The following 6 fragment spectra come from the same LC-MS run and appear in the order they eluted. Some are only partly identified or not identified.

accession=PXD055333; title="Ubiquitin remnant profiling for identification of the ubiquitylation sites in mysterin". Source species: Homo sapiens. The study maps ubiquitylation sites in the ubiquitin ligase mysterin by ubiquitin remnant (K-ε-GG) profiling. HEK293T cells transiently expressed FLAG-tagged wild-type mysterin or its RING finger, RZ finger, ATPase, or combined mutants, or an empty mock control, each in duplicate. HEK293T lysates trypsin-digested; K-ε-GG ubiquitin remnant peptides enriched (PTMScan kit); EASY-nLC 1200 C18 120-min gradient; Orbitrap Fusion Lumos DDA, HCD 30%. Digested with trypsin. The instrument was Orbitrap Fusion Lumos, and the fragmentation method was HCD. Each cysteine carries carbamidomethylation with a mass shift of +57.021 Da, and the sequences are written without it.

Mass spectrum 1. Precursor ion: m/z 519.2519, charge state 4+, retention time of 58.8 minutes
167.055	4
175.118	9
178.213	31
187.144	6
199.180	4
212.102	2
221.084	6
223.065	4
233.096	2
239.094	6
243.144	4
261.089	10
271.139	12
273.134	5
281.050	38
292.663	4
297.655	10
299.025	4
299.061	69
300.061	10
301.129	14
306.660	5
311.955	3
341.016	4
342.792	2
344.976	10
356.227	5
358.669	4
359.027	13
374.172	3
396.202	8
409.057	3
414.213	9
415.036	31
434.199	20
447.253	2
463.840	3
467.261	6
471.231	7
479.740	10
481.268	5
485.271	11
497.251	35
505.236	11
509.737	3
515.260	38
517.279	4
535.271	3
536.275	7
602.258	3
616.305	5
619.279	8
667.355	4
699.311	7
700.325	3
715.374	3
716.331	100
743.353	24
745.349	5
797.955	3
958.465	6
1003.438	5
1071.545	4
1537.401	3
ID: HYITPMMELK(gg)PNAGSDR
Certainty: 99%
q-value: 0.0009
Annotation:
mz,ion
175.12,y1
212.10,PN internal
233.10,ME-CO internal
261.09,ME internal
273.13,a2
297.66,b5-H2O^2+
301.13,b2
306.66,b5^2+
356.23,LK(gg) internal
358.67,y7^2+
374.17,MEL internal
396.20,b3-H2O
414.21,b3
434.20,y4
467.26,ELK(gg)-H2O internal
479.74,y8^2+
485.27,ELK(gg) internal
497.25,b4-H2O
505.24,y5
515.26,b4
536.28,y9^2+
602.26,y6-NH3
619.28,y6
699.31,y7-NH3
716.33,y7
743.35,b6
958.47,y8
1003.44,b8
1071.55,y9

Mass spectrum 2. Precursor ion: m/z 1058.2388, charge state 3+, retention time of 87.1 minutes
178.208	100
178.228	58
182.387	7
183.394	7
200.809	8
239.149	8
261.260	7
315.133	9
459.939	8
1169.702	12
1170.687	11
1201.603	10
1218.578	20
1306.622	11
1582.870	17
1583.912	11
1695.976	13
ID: IGQGASGTVFTATDVALGQEVAIK(gg)QINLQK via the M+1 peak
Certainty: 50%
Runners-up: IGQGASGTVFTATDVALGQEVAIKQINLQK(gg) via the M+1 peak (10%); other (40%)
Annotation under the best match:
mz,ion
1169.70,y9
1306.62,b14
1582.87,y13
1695.98,y14

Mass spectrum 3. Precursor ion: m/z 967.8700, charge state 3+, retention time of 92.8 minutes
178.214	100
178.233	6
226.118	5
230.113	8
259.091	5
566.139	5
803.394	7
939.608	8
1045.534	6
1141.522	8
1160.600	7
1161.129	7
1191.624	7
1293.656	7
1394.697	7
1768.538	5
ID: VGIALKPFLPQLQTTFTK(gg)ALQDSNR via the M+1 peak
Certainty: 50%
Runners-up: other (50%)
Annotation:
mz,ion
803.39,y7
939.61,b9
1045.53,y8
1293.66,y10
1394.70,y11

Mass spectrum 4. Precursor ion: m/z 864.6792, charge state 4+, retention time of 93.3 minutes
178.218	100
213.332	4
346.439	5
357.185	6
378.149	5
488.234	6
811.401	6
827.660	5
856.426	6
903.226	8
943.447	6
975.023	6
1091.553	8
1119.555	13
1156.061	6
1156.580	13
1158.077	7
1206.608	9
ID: NK(gg)MN(deam)GTLTAVESFLTIHSGPEGLSIHDGTWK
Certainty: 55%
Runners-up: other (45%)
Annotation:
mz,ion
357.19,b2
488.23,b3
811.40,b14^2+
856.43,y7
943.45,y8
1091.55,y20^2+
1156.06,y21^2+

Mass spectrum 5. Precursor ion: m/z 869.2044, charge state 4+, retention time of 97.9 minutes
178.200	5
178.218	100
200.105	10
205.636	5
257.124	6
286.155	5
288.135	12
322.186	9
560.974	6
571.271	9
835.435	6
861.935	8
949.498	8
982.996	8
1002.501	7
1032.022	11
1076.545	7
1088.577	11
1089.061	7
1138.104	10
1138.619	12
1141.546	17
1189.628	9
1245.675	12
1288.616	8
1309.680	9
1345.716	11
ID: AQGLEEGVAETLVLVK(gg)SLQSKDEQQQLDFR via the M+1 peak
Certainty: 30%
Runners-up: AQGLEEGVAETLVLVKSLQSK(gg)DEQQQLDFR via the M+1 peak (25%); other (45%)
Annotation under the best match:
mz,ion
200.11,b2
257.12,b3
322.19,y2
1032.02,y16^2+
1088.58,y17^2+
1138.10,y18^2+
1288.62,y10-H2O
1309.68,y21^2+

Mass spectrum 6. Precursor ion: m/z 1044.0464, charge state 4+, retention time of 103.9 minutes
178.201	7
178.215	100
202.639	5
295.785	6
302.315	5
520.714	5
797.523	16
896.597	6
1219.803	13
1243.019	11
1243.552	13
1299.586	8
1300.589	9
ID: YPLFASGSDDGSVIVCHGMVYNDLLQNPLLVPVK(gg)VLK via the M+1 peak
Certainty: 55%
Runners-up: other (45%)
Annotation:
mz,ion
797.52,y6
896.60,y7
1219.80,y10
1243.02,b23^2+
1299.59,b24^2+